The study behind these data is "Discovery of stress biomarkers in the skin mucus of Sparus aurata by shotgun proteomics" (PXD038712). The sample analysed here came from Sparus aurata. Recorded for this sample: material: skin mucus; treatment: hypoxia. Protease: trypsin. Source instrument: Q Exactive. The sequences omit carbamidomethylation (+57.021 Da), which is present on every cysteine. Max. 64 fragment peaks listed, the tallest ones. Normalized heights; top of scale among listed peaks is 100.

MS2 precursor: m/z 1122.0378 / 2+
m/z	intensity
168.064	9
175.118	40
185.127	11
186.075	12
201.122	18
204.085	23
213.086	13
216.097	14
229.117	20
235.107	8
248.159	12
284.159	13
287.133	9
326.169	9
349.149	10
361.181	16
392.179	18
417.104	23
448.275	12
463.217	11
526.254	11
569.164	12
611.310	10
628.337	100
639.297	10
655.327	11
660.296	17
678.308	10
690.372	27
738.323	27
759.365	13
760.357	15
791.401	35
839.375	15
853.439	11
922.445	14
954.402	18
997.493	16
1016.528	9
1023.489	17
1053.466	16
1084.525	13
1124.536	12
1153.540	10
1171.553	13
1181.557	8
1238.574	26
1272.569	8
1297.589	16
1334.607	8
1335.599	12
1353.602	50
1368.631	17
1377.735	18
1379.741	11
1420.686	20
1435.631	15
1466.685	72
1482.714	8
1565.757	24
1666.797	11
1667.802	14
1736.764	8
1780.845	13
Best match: LTSMQNSLAMLVDTPDYSEK
Match confidence: high, 90%
Modified residues: none
Calculated mass: 2242.0497 Da
Share of listed intensity explained: 12%
Taxon: Sparus aurata
Neutral mass: 2242.061 Da
Peak labels:
b3-H2O	284.159
y4	526.254
y6	738.323
y7	839.375
y8	954.402
y9	1053.466
y11	1297.589
y12	1368.631